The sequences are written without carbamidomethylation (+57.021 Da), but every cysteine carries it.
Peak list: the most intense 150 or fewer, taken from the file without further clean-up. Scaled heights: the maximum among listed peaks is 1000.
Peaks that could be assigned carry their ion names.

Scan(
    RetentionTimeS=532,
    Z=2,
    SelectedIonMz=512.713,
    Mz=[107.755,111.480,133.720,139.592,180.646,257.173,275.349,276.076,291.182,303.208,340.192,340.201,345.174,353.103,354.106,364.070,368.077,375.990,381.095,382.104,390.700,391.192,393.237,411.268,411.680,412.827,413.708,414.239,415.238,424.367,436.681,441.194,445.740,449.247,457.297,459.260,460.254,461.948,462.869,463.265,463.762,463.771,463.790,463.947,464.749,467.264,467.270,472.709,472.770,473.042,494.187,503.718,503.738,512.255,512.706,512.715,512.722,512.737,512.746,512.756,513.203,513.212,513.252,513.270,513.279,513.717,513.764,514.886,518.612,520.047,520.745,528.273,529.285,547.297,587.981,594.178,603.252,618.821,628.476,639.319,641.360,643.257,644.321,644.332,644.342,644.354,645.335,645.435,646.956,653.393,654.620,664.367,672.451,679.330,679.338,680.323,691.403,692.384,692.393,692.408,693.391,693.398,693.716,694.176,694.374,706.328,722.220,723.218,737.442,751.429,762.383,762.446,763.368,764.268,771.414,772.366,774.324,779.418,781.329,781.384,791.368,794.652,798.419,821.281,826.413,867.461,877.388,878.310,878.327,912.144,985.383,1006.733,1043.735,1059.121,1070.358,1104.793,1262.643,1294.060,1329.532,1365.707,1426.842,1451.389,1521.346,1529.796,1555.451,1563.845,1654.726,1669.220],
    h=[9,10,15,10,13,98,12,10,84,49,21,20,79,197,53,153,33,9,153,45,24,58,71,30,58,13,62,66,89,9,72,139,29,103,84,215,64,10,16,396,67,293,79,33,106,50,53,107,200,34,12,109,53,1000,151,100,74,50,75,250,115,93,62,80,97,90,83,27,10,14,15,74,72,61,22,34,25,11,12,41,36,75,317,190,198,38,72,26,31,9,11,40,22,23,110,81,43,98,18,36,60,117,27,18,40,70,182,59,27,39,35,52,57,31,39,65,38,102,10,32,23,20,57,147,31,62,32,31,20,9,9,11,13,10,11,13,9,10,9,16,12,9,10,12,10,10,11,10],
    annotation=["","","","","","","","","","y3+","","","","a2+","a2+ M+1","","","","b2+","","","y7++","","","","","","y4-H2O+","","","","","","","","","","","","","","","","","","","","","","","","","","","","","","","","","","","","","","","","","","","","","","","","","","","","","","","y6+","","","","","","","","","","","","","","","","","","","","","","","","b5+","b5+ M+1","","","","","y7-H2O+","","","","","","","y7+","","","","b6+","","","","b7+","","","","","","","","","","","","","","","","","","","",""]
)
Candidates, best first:
1. Y[Phospho]HPDEVGK - confident
Bonds covered: 5 of 7
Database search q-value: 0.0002
Protein: Serrate RNA effector molecule homolog (SRRT, Q9BXP5)
Measured neutral mass: 1023.411 Da

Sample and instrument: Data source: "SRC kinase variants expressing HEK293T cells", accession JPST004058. Sample origin: Homo sapiens. The protease here was trypsin.